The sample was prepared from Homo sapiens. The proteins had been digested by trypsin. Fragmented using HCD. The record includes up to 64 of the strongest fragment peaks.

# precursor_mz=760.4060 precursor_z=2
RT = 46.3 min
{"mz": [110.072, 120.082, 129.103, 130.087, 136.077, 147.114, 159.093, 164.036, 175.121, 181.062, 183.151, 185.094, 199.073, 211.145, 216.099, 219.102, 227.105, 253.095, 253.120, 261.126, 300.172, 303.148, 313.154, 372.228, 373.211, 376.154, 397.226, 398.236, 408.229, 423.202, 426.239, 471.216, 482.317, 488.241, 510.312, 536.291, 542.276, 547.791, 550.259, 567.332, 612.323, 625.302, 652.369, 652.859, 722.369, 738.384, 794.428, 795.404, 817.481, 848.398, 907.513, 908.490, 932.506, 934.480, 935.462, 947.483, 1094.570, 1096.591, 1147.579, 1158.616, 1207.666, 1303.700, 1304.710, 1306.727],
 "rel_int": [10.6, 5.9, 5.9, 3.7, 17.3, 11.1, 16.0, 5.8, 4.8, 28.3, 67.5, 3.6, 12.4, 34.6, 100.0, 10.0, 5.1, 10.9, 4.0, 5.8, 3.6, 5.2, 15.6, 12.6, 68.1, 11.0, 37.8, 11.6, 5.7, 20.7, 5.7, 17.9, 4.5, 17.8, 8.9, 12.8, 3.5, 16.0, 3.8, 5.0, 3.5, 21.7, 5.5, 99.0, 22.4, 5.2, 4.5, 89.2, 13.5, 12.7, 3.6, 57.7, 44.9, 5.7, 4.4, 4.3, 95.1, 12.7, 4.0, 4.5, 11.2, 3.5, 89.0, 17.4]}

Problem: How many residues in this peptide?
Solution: Number of residues: 13.

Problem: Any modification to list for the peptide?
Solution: The answer is yes: deamidation on Q12.

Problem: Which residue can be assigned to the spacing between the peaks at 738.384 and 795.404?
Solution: With a residue mass of 57.021, glycine (G) matches the gap of 57.020.

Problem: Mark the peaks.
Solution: 147.114 -> y1+ | 373.211 -> y3+ | 488.241 -> y4+ | 625.302 -> y5+ | 738.384 -> y6+ | 795.404 -> y7+ | 908.490 -> y8+ | 1094.570 -> y9+ | 547.791 -> y9++ | 1207.666 -> y10+ | 1304.710 -> y11+ | 652.859 -> y11++ | 216.099 -> b2+ | 313.154 -> b3+ | 426.239 -> b4+ | 612.323 -> b5+ | 129.103 -> y1-H2O+ | 130.087 -> y1-NH3+ | 471.216 -> y4-NH3+ | 199.073 -> b2-NH3+ | 408.229 -> b4-H2O+ | 183.151 -> PI-CO internal | 211.145 -> PI internal | 227.105 -> PQ[Deamidated] internal | 253.095 -> HD internal | 300.172 -> IW internal | 397.226 -> PIW internal | 423.202 -> GLHD internal | 510.312 -> PIWI internal | 567.332 -> PIWIG internal | 110.072 -> imm. H | 159.093 -> imm. W

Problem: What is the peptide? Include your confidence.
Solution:
1. SQPIWIGLHDPQ[Deamidated]K (confidence 0.99)

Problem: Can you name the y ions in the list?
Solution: y1, y3, y4, y5, y6, y7, y8, y9, y10 and y11.